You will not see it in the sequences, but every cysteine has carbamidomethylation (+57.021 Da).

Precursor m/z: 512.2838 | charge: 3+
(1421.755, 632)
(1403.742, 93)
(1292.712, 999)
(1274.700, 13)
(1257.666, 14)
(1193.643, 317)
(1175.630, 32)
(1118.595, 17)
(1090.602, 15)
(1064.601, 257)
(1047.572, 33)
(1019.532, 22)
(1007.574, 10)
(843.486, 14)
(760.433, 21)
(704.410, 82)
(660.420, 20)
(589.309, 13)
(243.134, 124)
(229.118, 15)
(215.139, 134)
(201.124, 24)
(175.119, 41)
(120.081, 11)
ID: IEVEGFRPGLYVR
Confidence: 99%
Elemental formula: C71H111N19O19; Precursor error: -0.5 ppm; Share of listed intensity explained: 96%; Bond coverage: 7 of 12; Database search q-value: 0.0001; Order not shown by the fragments: F6-R7, P8-V12
Annotation: imm F (120.08), y1 (175.12), internal EV-CO (201.12), a2 (215.14), internal EV (229.12), b2 (243.13), y6 (704.41), y7-NH3 (843.49), y8 (1007.57), y9-NH3 (1047.57), y9 (1064.60), y10-H2O (1175.63), y10 (1193.64), y11-H2O (1274.70), y11 (1292.71), y12-H2O (1403.74), y12 (1421.76)

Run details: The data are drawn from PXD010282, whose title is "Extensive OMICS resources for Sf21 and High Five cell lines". The study's record names Spodoptera frugiperda and Trichoplusia ni. Sample details: strain: High Five; material: cells; extract: tryptic peptides, high pH reversed-phase prefractionated; method: MaxQuant Andromeda peak list, HCD FTMS. enzyme=trypsin. The software merged each recognised isotope cluster into one peak at charge 1.